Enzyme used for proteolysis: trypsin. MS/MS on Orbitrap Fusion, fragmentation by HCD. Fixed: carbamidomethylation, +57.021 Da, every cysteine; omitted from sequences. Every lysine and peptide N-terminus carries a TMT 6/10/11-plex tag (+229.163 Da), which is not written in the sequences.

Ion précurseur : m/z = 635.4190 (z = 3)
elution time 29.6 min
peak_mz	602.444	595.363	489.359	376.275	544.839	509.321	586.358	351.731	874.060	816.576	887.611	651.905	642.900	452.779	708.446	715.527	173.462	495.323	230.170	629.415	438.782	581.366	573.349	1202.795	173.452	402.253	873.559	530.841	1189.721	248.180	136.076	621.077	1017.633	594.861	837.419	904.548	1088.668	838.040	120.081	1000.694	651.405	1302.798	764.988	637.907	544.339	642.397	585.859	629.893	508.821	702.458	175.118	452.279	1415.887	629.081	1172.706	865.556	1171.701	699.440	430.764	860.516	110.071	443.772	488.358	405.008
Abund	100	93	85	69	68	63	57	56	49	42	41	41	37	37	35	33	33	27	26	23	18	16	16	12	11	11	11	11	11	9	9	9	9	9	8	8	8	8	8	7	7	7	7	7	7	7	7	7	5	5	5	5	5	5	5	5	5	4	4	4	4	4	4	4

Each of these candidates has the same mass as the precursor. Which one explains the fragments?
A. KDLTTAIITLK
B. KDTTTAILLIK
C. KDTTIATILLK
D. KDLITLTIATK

Answer: C

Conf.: 99%
Assigned peaks: 602.444 (y3); 595.363 (b7(2+)); 489.359 (y2); 376.275 (y1); 544.839 (b6(2+)); 509.321 (b5(2+)); 586.358 (b7-H2O(2+)); 351.731 (b2(2+)); 816.576 (y5); 887.611 (y6); 651.905 (b8(2+)); 642.900 (b8-H2O(2+)); 452.779 (b4(2+)); 708.446 (b9(2+)); 715.527 (y4); 230.170 (tag ion); 629.415 (p-H2O(3+)); 1202.795 (y9); 402.253 (b3(2+)); 1189.721 (b7); 1017.633 (b5); 904.548 (b4); 1088.668 (b6); 1000.694 (y7); 1302.798 (b8); 764.988 (b10(2+)); 702.458 (b2); 1415.887 (b9); 1172.706 (b7-H2O 13C); 1171.701 (b7-H2O); 699.440 (b9-H2O(2+)); 443.772 (b4-H2O(2+))